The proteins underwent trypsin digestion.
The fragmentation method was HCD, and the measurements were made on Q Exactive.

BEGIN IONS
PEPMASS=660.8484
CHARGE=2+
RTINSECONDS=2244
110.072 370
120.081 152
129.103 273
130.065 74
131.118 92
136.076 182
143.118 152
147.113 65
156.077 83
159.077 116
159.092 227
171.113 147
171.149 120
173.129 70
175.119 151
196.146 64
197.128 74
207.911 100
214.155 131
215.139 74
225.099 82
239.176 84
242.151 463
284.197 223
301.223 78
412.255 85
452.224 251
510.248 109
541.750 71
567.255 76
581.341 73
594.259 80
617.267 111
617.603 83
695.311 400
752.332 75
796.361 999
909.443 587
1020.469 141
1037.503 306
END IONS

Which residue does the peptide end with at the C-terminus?
Residue: arginine (R).

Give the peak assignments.
175.119 y1 +R; 452.224 y3 +NY; 567.255 y4 +D; 695.311 y6 +GA; 796.361 y7 +T; 909.443 y8 +I; 1037.503 y9 +Q; 171.113 b2 +GL; 284.197 b3 +I; 412.255 b4 +Q; 1020.469 y9-17; 510.248 y9-18^2+; 143.118 a2; 159.077 internal-TG; 197.128 internal-IT-18; 214.155 internal-IQ-28; 215.139 internal-IT; 242.151 internal-IQ; 136.076 imm(Y)

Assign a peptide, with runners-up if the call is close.
1. GLIQITGADNYR (0.99)

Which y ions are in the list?
y1, y3, y4, y6, y7, y8 and y9.

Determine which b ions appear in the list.
b2, b3 and b4.

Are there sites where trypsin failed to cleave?
The peptide contains none.

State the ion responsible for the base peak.
The signal at m/z 796.361 is annotated y7: the last 7 residues (TGADNYR), charge 1+.